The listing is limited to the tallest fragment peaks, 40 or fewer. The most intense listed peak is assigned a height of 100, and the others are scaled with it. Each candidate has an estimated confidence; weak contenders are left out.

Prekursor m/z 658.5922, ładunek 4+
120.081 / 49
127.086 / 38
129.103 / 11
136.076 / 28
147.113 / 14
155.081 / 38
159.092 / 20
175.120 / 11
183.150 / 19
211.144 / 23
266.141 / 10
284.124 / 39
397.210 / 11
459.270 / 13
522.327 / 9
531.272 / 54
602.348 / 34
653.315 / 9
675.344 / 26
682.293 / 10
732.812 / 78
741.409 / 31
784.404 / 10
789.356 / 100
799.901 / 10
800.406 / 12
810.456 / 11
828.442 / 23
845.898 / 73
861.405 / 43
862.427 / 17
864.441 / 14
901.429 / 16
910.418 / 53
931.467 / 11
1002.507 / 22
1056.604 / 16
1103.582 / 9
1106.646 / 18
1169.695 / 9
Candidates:
* GLIHAYEFAVDQLAFQSPLPVC[+57.0215]R: 90%
Modified residues: carbamidomethylation on C22
Elemental formula: C121H183N31O33S
Theoretical neutral mass: 2630.3315 Da
Precursor error: +3.1 ppm
Intensity explained: 24%
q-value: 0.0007
Taxon: Mus musculus
Measured neutral mass: 2630.340 Da
Stretches of unproven order: G1-E7, V10-Q16, P18-L19, P20-C22
Peak identities:
120.081 / 49 <immonium F>
127.086 / 38 <?>
129.103 / 11 <?>
136.076 / 28 <immonium Y>
147.113 / 14 <?>
155.081 / 38 <?>
159.092 / 20 <?>
175.120 / 11 <y1>
183.150 / 19 <?>
211.144 / 23 <?>
266.141 / 10 <y4++>
284.124 / 39 <?>
397.210 / 11 <?>
459.270 / 13 <?>
522.327 / 9 <?>
531.272 / 54 <y4>
602.348 / 34 <?>
653.315 / 9 <?>
675.344 / 26 <?>
682.293 / 10 <?>
732.812 / 78 <?>
741.409 / 31 <y6>
784.404 / 10 <b7>
789.356 / 100 <?>
799.901 / 10 <?>
800.406 / 12 <?>
810.456 / 11 <?>
828.442 / 23 <y7>
845.898 / 73 <?>
861.405 / 43 <?>
862.427 / 17 <?>
864.441 / 14 <?>
901.429 / 16 <?>
910.418 / 53 <?>
931.467 / 11 <b8>
1002.507 / 22 <b9>
1056.604 / 16 <?>
1103.582 / 9 <?>
1106.646 / 18 <?>
1169.695 / 9 <?>

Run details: Material from Mus musculus was analysed. The study asks how loss of TNFα in muscle affects myoblast differentiation and which proteins in the TNFα pathway change. Primary myoblasts from floxed control and TNFα conditional knockout mice were differentiated for 2 days, and their nuclear and cytoplasmic proteins were profiled separately. Recorded for this sample: material: primary myoblasts; genotype: floxed control (Tnf flox); time: 2 days differentiation; extract: cytoplasmic protein fraction. Cleaved with trypsin. Setup: Orbitrap Exploris 480, HCD.